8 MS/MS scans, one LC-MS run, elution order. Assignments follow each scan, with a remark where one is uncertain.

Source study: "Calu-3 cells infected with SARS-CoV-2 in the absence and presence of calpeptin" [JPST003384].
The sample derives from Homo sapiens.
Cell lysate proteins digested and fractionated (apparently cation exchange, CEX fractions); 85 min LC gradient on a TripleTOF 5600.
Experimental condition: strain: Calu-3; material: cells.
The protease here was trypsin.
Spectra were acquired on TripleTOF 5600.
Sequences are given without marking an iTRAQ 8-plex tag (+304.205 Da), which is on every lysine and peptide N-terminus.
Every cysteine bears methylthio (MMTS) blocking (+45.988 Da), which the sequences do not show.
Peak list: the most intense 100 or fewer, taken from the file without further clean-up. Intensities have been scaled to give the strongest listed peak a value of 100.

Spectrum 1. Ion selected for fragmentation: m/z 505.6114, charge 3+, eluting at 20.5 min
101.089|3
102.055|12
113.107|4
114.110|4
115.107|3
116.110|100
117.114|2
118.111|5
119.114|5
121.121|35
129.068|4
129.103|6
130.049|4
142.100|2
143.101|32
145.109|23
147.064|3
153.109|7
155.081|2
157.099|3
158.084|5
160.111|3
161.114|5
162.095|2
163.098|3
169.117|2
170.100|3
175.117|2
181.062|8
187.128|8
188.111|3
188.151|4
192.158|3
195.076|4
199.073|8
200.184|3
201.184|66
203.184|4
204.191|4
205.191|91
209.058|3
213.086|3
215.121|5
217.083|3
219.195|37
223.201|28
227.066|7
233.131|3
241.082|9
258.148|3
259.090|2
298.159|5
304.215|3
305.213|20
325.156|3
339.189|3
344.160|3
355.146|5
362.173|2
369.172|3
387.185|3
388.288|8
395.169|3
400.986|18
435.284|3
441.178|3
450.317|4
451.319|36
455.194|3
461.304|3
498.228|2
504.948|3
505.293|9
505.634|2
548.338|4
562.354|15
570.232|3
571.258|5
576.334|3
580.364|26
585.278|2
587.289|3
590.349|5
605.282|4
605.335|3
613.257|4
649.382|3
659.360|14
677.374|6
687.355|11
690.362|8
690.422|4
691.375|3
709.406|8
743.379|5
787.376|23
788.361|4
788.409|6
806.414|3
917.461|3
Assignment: EVGSEEEK (confidence 75%)
Observed mass: 1513.812 Da
Annotated peaks: 102.055 imm(E), 113.107 reporter ion, 114.110 reporter ion, 115.107 reporter ion, 116.110 reporter ion, 117.114 reporter ion, 118.111 reporter ion, 119.114 reporter ion, 121.121 reporter ion, 305.213 cleaved tag, 451.319 y1, 562.354 a3, 580.364 y2, 590.349 b3, 649.382 a4, 659.360 b4-H2O, 677.374 b4, 709.406 y3, 788.409 b5-H2O, 806.414 b5, 917.461 b6-H2O

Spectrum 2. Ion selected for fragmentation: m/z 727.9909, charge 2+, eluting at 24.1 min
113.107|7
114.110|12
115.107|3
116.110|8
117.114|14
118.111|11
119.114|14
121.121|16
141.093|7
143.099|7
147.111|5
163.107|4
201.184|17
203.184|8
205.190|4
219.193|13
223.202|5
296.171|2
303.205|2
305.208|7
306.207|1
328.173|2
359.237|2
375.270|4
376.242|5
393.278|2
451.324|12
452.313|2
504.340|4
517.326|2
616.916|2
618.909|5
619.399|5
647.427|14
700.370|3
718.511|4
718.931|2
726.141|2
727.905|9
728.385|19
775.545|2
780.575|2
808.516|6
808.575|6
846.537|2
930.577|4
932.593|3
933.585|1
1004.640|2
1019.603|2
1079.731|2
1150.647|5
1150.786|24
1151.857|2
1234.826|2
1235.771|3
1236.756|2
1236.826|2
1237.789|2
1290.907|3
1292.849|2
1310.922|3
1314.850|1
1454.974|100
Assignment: unassigned
Observed mass: 1453.967 Da

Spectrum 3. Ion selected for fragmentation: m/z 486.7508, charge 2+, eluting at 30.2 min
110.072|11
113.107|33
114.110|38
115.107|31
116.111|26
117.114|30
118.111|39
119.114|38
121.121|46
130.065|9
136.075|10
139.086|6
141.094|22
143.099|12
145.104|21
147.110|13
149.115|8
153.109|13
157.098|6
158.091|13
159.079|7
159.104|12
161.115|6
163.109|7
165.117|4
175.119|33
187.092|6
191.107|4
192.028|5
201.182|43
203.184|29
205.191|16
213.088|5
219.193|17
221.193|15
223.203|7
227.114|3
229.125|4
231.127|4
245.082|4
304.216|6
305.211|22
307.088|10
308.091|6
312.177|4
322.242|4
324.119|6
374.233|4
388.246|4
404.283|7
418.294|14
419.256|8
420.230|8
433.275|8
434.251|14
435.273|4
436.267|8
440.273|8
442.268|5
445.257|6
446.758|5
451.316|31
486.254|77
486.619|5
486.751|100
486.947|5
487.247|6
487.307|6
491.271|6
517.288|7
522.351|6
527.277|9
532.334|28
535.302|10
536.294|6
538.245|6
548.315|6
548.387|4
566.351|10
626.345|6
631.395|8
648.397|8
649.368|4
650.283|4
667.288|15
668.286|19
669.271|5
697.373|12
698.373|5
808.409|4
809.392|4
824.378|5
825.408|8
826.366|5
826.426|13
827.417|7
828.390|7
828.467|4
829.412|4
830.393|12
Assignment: no confident match
Observed mass: 971.487 Da

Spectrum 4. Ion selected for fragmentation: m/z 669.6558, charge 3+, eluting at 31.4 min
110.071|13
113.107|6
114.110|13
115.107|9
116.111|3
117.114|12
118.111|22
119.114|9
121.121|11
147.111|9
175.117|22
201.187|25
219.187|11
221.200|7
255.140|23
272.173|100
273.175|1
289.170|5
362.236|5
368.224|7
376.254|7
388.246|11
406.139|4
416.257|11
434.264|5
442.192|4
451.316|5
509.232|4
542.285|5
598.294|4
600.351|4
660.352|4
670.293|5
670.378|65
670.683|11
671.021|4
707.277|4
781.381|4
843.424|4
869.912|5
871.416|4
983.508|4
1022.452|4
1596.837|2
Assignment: not identified
Observed mass: 2005.946 Da

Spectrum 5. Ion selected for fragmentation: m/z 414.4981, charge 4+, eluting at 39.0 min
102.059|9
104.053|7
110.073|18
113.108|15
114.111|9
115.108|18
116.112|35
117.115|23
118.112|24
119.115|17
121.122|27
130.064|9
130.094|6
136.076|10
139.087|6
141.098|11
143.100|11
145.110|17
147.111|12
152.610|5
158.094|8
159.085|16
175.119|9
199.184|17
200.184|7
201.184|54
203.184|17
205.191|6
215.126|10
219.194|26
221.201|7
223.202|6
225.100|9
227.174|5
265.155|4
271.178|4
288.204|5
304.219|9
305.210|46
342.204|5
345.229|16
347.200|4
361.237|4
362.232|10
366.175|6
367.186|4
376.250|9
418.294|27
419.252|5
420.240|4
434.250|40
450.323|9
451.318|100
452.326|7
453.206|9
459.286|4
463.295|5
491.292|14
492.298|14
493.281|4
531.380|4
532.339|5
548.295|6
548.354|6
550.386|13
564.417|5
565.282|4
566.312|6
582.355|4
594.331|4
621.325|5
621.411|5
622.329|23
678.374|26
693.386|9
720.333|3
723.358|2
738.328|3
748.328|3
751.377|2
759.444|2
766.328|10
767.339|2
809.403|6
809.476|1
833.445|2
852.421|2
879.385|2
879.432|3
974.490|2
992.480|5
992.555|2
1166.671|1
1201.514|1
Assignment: unknown
Observed mass: 1653.963 Da

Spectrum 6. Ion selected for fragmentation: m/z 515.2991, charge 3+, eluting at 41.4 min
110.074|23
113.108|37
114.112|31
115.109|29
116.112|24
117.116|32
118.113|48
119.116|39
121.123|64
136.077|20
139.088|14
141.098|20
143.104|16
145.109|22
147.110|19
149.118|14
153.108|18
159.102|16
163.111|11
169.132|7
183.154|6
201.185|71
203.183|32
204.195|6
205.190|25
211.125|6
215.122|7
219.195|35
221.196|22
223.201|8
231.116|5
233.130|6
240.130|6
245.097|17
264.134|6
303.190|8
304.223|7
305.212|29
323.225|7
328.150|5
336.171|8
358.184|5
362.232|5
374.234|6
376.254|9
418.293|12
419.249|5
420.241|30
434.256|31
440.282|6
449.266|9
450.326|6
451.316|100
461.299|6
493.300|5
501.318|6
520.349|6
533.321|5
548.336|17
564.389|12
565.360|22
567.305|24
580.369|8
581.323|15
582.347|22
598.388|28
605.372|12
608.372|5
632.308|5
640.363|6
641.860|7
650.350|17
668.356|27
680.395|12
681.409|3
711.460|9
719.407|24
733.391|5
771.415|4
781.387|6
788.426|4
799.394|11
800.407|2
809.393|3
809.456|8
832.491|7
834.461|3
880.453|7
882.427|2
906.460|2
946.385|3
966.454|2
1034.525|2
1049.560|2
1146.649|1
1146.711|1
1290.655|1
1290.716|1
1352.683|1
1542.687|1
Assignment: unassigned
Observed mass: 1542.875 Da

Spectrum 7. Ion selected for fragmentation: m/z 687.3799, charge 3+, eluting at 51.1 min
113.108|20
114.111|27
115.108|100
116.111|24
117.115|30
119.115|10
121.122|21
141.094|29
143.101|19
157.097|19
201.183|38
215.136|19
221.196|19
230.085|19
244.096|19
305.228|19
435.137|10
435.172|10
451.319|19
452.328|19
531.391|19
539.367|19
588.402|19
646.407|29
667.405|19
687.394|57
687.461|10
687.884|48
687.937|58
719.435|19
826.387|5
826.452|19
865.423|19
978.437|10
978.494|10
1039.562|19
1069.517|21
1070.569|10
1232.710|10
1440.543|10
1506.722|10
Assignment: no confident match
Observed mass: 2059.118 Da

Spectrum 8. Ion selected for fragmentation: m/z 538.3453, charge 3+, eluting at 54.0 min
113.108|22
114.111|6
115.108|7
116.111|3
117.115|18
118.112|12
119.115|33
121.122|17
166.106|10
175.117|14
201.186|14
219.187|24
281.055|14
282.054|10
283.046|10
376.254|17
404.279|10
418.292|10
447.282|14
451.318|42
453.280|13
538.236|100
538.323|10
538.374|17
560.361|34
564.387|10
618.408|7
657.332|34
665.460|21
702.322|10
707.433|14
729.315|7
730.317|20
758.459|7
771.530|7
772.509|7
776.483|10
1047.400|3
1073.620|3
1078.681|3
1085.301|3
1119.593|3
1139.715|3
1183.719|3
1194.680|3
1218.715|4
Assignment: AALFLQTLK (confidence 70%)
Observed mass: 1612.014 Da
Annotated peaks: 113.108 reporter ion, 114.111 reporter ion, 115.108 reporter ion, 116.111 reporter ion, 117.115 reporter ion, 118.112 reporter ion, 119.115 reporter ion, 121.122 reporter ion, 376.254 b1, 447.282 b2, 451.318 y1, 560.361 b3, 665.460 y3, 707.433 b4, 776.483 y4-NH3